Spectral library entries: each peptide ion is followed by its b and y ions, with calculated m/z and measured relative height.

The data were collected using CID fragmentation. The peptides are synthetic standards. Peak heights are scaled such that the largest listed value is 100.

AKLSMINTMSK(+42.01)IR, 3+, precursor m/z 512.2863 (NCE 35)
157.115 2 b3^2
175.119 7 y1
200.139 8 b2
200.631 2 b4^2
229.658 1 y3^2
266.152 6 b5^2
273.174 5 y4^2
288.203 19 y2
313.223 3 b3
322.694 9 b6^2
338.694 10 y5^2
379.715 17 b7^2
389.218 12 y6^2
400.255 3 b4
430.239 13 b8^2
446.239 21 y7^2
458.309 52 y3
495.759 36 b9^2
502.781 21 y8^2
531.296 22 b5
539.275 9 b10^2
545.341 100 y4
568.302 4 y9^2
611.818 2 y10^2
624.328 8 b11^2
644.380 23 b6
668.360 5 y11^2
676.381 19 y5
680.870 10 b12^2
732.407 1 y12^2
758.423 11 b7
777.429 6 y6
859.471 7 b8
891.472 10 y7
990.511 2 b9
1004.556 1 y8

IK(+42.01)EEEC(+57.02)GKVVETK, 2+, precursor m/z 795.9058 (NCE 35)
248.160 22 y2
284.197 26 b2
352.221 2 y6^2
377.203 18 y3
380.732 1 y7^2
413.239 25 b3
444.692 2 b7^2
460.747 3 y8^2
476.271 32 y4
508.740 1 b8^2
525.268 1 y9^2
542.282 14 b4
558.274 9 b9^2
575.340 30 y5
589.790 1 y10^2
607.808 4 b10^2
654.311 16 y11^2
671.325 10 b5
672.329 5 b11^2
703.435 8 y6
722.853 6 b12^2
739.364 78 y12^2
760.456 30 y7
831.355 9 b6
888.377 8 b7
920.487 46 y8
1016.472 20 b8
1049.530 43 y9
1115.540 46 b9
1178.572 60 y10
1214.609 59 b10
1307.615 100 y11
1343.651 75 b11
1444.699 14 b12

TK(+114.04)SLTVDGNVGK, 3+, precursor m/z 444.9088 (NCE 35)
147.113 2 y1
204.134 4 y2
237.637 2 y5^2
272.658 2 b4^2
295.151 20 y6^2
303.203 2 y3
323.182 14 b5^2
344.193 41 b2
372.716 31 b6^2
395.209 6 y8^2
417.246 9 y4
430.230 39 b7^2
431.225 14 b3
458.740 2 b8^2
474.267 33 y5
495.267 5 y10^2
515.762 2 b9^2
544.309 9 b4
565.296 7 b10^2
589.294 100 y6
593.807 2 b11^2
645.357 35 b5
688.362 15 y7
744.425 10 b6